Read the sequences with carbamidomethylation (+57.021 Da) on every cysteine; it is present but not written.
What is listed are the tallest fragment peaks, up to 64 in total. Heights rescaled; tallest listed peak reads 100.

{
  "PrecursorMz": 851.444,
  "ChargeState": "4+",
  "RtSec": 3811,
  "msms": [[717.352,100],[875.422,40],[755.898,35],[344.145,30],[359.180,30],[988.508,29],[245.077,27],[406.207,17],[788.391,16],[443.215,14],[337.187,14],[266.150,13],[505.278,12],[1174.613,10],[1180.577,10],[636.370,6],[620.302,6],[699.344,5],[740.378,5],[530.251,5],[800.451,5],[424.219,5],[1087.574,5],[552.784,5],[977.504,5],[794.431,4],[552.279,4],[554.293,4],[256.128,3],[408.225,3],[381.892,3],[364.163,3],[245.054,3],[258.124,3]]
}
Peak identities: b2 = 245.077, int PSA = 256.128, int APP = 266.150, int APPA = 337.187, b3 = 344.145, y7++ = 359.180, int PPAAS = 424.219, b4 = 443.215, b5 = 530.251, int PSALQG = 554.293, y6 = 620.302, y7-H2O = 699.344, y7 = 717.352, b7 = 740.378, y16++ = 755.898, y8 = 788.391, y9 = 875.422, b10-H2O = 977.504, y10 = 988.508, y11 = 1087.574, y12 = 1174.613
Call: DEVVSPLPSALQGPSGSLSAPPAASVISAPPSSSSR - fairly confident, 90%
Modifications: none
Molecular formula: C146H240N40O53
Intensity explained: 84%
Cleavages seen: 13 of 35
Protein: 7SK snRNA methylphosphate capping enzyme (MEPCE, Q7L2J0)
Location: 326-361

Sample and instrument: Species sampled: Homo sapiens. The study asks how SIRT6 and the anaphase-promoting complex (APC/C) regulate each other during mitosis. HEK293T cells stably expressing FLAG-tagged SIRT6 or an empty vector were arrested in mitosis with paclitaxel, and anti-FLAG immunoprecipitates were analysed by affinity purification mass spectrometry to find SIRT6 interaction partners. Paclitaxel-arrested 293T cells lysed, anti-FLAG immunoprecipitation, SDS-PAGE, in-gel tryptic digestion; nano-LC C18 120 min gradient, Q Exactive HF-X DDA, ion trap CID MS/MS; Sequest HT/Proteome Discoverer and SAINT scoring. Recorded for this sample: strain: HEK293T; material: cells; treatment: paclitaxel (mitotic arrest); time: mitosis; medium: DMEM with 10% fetal bovine serum; extract: anti-FLAG immunoprecipitation, in-gel digest. Digestion of the proteins employed trypsin. The peptide ions were fragmented by HCD.